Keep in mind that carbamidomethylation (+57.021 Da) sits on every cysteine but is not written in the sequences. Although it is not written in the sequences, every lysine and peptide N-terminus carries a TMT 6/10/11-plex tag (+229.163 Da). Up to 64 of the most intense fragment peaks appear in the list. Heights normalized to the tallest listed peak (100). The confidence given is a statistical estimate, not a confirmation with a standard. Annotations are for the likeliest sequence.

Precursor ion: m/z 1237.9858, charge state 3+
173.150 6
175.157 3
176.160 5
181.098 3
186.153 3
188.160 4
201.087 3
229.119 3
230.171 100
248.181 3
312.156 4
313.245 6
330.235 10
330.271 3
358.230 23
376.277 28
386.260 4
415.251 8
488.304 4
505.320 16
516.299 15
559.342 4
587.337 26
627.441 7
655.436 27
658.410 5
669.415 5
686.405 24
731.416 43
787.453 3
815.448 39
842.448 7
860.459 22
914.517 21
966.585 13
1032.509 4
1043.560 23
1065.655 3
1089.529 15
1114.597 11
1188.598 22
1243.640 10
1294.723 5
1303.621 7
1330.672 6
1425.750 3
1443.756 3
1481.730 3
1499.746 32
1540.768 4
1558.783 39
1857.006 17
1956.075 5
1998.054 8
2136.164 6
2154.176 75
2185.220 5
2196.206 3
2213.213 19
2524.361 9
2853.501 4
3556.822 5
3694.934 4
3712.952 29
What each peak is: 201.087 internal EA, 229.119 internal VE, 230.171 cleaved tag, 312.156 internal PVD, 330.235 a1, 358.230 b1, 376.277 y1, 415.251 b2, 488.304 a3, 505.320 y2, 516.299 b3, 559.342 a4, 587.337 b4, 655.436 internal PTVK, 658.410 a5, 669.415 internal KPVD, 686.405 b5, 731.416 y4, 787.453 a6, 815.448 b6, 842.448 y5-H2O, 860.459 y5, 914.517 b7, 1032.509 y7, 1043.560 b8, 1089.529 y8, 1114.597 b9, 1188.598 y9, 1243.640 b10, 1303.621 y10, 1330.672 b11, 1425.750 b12-H2O, 1443.756 b12, 1481.730 y12-H2O, 1499.746 y12, 1540.768 b13-H2O, 1558.783 b13, 1857.006 y13, 1956.075 y14, 2136.164 y16-H2O, 2154.176 y16, 2185.220 a17, 2213.213 b17, 2524.361 b20
Call: QGTAVEVEAESLDPTVKPVDVGGDEPEEK (prob. 99%)
Bond coverage: 24 of 28
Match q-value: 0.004
Protein match: Nuclear autoantigenic sperm protein (NASP, P49321)
Position in protein: 289-317
Species: Homo sapiens
Measured neutral mass: 3710.936 Da

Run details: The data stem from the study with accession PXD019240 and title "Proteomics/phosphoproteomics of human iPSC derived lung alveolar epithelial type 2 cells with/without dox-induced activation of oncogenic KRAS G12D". Derived from Homo sapiens. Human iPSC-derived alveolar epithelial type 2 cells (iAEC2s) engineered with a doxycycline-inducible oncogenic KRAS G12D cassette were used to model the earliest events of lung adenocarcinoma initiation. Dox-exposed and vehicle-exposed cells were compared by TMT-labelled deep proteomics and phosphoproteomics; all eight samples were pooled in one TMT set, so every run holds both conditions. Conditions of this sample: strain: iPSC line with NKX2-1 GFP and SFTPC tdTomato reporters; material: iPSC-derived alveolar epithelial type 2 cells; genotype: doxycycline-inducible KRAS G12D in AAVS1; extract: whole proteome; tmt mix: doxycycline vs vehicle. Protease used: trypsin. The mass spectrometer used for acquisition was Q Exactive HF-X. Processing: isotope clusters collapsed and converted to charge 1; other peaks left as measured.